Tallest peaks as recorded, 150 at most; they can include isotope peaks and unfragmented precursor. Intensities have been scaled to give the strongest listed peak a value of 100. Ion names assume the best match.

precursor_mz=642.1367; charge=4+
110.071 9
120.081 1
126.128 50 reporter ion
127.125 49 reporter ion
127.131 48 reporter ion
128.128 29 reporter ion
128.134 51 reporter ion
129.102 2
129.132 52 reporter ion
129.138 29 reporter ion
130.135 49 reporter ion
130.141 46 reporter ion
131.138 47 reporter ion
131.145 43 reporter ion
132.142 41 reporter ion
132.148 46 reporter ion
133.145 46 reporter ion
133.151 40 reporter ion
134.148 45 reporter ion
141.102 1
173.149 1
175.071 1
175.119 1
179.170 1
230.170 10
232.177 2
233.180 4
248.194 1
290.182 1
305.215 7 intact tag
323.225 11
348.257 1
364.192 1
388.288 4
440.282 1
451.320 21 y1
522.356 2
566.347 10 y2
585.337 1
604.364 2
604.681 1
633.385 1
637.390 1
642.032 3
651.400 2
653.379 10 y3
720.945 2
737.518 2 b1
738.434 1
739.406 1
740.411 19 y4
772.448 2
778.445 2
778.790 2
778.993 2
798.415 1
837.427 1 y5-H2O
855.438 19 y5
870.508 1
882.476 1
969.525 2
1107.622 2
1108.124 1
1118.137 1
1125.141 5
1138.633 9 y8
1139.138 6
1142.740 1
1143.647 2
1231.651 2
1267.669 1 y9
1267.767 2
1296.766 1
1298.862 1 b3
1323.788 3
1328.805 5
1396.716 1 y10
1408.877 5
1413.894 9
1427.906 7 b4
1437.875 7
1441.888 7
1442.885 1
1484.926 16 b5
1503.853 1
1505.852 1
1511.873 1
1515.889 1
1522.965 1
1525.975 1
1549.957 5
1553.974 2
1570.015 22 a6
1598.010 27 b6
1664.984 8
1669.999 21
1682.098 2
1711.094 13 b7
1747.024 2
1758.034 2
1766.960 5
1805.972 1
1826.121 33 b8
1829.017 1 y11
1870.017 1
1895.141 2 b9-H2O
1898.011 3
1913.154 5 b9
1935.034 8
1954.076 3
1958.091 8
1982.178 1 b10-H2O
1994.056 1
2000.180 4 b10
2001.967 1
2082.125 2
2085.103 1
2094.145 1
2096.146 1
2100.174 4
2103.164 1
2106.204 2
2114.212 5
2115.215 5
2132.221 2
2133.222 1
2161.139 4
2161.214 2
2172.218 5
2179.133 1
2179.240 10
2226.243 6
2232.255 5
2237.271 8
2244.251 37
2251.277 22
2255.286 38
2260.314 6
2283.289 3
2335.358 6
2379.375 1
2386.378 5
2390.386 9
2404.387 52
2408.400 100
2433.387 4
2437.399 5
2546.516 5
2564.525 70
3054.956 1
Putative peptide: (+304.21)-K(+304.21)K(+304.21)EEGIIDSSDK(+304.21) 99%
Monoisotopic mass: 2564.5168 Da
Bond coverage: 11 of 11
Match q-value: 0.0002
Measured neutral mass: 2564.518 Da

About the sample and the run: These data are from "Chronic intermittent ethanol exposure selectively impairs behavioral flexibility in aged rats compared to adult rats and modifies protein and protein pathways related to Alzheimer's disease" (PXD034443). Sample species: Rattus norvegicus. Experimental condition: material: hippocampus; time: young adult (8 weeks old at start); tmt mix: ethanol gavage and water gavage rats; fraction: 6. Proteins were digested with trypsin. These spectra were measured on Q Exactive HF.